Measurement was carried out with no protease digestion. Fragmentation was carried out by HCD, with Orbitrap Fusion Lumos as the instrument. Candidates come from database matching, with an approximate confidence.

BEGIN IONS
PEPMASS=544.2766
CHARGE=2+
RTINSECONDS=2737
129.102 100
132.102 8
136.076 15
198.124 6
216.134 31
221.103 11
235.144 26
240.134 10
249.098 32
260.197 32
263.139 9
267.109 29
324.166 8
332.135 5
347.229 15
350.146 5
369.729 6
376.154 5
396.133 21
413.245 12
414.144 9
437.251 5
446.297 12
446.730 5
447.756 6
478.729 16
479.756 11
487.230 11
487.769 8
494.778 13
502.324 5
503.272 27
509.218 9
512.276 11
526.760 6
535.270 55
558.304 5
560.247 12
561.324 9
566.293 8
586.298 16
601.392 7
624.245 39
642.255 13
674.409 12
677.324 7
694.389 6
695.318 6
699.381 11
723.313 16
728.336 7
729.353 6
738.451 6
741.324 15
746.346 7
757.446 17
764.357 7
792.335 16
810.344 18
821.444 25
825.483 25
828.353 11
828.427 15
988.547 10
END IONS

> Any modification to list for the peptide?
Yes. Present: oxidation on M3.

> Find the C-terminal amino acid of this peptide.
Leucine or isoleucine (L/I)

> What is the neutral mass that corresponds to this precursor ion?
The m/z less the proton mass (1.00728), all multiplied by 2, is 1086.539 Da.

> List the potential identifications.
#1 EHM[Oxidation]LDVSKL (99%)

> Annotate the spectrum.
535.270  p-H2O++
624.245  b5-H2O+
260.197  y2+
249.098  b2-H2O+
216.134  int. SK
267.109  b2+
821.444  y7+
396.133  b3-H2O+
810.344  b7-H2O+
757.446  y7-CH4SO+
478.729  b8++
723.313  b6-H2O+
741.324  b6+
347.229  y3+
642.255  b5+
446.297  y4+
674.409  y6+
828.353  b7+
512.276  p-CH4SO++
479.756  y8++
414.144  b3+
561.324  y5+
509.218  b4-H2O+
132.102  y1+
677.324  b6-CH4SO+
764.357  b7-CH4SO+
198.124  int. SK-H2O
447.756  y8-CH4SO++
376.154  int. M[Oxidation]LD
350.146  b3-CH4SO+

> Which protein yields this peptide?
Complement C2 (C2, P06681), residues 450 to 458.

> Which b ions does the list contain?
b2, b3, b5, b6, b7 and b8.

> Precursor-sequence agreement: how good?
The calculated m/z equals 544.2762; accordingly, the error equals +0.6 ppm.

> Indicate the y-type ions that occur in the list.
y1, y2, y3, y4, y5, y6, y7 and y8.